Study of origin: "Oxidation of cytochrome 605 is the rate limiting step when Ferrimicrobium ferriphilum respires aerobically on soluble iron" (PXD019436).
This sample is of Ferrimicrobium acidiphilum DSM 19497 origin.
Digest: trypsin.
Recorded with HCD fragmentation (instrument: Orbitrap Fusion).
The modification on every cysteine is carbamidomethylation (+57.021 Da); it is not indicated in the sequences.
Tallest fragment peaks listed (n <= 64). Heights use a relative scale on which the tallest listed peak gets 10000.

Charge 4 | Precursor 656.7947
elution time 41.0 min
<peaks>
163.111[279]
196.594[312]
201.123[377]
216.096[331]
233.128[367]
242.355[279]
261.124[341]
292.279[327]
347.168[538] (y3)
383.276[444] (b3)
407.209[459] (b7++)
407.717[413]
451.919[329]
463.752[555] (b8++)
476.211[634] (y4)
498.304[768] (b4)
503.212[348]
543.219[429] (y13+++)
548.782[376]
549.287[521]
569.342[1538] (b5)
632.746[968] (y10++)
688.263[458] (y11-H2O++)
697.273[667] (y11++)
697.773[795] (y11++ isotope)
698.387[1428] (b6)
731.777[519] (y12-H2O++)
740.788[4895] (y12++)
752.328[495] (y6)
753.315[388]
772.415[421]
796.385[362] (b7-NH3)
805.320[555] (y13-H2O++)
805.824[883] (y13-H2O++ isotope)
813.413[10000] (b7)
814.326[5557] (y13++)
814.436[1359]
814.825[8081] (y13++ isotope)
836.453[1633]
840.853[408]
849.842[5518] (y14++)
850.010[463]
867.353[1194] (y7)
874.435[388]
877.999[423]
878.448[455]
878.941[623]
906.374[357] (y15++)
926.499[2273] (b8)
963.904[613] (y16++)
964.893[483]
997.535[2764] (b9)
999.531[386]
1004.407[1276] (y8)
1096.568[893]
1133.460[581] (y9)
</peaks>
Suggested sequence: RLLDAEDLAFSEMEHDFEEGDR
Reliability: 99%
Chemical formula: C111H166N30O42S | Mass error: +0.0 ppm | Matched intensity: 81% | Cleavages seen: 16 of 21 | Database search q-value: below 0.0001 | Protein: Uncharacterized protein (FEAC_18820, A0A0D8FSZ4) | Precursor neutral mass: 2623.150 Da | Residues the ladder does not order: R1-L3, F17-E18, G20-R22